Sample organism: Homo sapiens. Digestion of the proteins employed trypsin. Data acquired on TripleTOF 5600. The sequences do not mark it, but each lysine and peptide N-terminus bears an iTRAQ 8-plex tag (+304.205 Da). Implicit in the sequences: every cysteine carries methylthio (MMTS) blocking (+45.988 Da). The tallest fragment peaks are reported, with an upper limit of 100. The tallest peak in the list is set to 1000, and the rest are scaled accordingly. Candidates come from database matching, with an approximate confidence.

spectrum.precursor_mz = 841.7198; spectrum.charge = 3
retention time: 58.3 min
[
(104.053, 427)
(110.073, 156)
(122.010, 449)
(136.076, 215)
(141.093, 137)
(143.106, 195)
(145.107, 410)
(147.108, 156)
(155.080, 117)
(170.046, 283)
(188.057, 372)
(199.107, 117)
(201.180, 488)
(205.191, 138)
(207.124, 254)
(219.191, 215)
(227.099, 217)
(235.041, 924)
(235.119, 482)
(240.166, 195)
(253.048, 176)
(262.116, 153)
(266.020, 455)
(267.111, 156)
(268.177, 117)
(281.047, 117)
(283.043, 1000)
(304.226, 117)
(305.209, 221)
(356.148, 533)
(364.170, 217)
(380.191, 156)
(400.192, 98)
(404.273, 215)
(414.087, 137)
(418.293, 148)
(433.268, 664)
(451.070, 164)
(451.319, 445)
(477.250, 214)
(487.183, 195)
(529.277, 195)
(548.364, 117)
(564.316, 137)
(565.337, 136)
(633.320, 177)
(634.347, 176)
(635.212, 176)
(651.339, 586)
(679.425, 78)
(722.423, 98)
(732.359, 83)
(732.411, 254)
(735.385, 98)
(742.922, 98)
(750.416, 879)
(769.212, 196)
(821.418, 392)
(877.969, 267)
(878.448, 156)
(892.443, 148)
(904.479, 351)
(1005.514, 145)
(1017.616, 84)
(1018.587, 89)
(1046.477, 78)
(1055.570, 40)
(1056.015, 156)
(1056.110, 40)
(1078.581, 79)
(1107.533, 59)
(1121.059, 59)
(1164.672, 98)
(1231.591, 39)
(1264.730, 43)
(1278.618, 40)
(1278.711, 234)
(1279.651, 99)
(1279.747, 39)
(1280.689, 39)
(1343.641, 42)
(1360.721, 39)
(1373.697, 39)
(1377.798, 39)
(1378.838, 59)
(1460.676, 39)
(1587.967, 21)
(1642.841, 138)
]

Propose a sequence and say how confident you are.
QMSVPGIFNPHEIPEEMCD (high)

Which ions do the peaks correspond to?
104.053 immonium M; 110.073 immonium H; 283.043 y2; 356.148 int(PEE); 414.087 y3; 433.268 b1; 477.250 int(PHEI); 529.277 int(PGIFN); 564.316 b2; 651.339 b3; 722.423 a4; 732.411 b4-H2O; 750.416 b4; 769.212 y6; 821.418 b12++; 877.969 b13++; 904.479 b6; 1121.059 b17++

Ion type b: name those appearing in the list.
b1, b2, b3, b4, b6, b12, b13 and b17.

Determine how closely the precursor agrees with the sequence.
Theoretical m/z = 841.7158, thus error = +4.7 ppm.